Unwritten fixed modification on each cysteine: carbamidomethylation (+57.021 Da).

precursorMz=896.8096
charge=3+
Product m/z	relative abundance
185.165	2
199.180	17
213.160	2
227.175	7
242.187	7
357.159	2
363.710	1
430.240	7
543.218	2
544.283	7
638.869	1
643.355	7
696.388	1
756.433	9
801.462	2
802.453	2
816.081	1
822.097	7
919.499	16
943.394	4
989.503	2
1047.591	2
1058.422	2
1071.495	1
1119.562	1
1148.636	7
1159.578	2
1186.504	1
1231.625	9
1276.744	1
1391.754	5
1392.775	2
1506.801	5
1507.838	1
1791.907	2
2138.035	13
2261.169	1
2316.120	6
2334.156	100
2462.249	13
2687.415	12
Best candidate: IIKPVCGEWVDDKTKYLVNPTGR
Chance of being right: 99%
Modified residues: only the fixed ones | Calculated mass: 2687.4105 Da | Cleavages seen: 14 of 22 | Source protein: Methionine adenosyltransferase (metK, A0A060HM19) | Position in protein: 208-230 | Organism: Nitrososphaera viennensis | Precursor neutral mass: 2687.407 Da
Fragment ions:
  185.165 internal LV-CO
  199.180 a2
  213.160 internal LV
  227.175 b2
  242.187 internal IK
  357.159 internal PVC
  430.240 y4
  543.218 internal PVCGE
  544.283 y5
  638.869 y11++
  643.355 y6
  696.388 y12++
  756.433 y7
  919.499 y8
  989.503 y17++
  1047.591 y9
  1148.636 y10
  1231.625 y21++
  1276.744 y11
  1391.754 y12
  1506.801 y13
  2138.035 y18
  2316.120 y20-H2O
  2334.156 y20
  2462.249 y21

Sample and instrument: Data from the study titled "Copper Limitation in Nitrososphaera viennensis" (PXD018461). Species of origin: Nitrososphaera viennensis EN76. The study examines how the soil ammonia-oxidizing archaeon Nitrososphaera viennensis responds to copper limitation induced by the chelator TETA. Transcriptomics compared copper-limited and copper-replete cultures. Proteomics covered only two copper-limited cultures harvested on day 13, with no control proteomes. Sample conditions: strain: EN76; material: cells; treatment: copper limitation (TETA chelator); time: 13 days; extract: TRIzol protein extract. Digestion of the proteins employed trypsin. Recorded on Q Exactive Plus. Peaks come from MaxQuant's processed lists, in which most multiply charged fragments are given as 1+.